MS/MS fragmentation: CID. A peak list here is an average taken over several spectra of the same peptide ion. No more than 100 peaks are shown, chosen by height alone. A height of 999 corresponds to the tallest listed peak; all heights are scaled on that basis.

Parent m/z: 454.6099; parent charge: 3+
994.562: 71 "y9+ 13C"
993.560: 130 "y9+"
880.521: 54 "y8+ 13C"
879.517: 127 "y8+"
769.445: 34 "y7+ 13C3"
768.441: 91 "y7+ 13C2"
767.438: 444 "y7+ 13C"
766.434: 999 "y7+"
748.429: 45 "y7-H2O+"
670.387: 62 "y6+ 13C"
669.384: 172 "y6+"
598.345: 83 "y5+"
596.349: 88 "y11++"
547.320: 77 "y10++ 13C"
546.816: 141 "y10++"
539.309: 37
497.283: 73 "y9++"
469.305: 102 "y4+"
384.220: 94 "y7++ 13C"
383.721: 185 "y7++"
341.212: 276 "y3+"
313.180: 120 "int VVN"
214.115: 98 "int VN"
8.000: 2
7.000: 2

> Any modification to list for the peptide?
No modification to report.

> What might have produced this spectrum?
{"GLVVNLPAEKPPK": 0.99}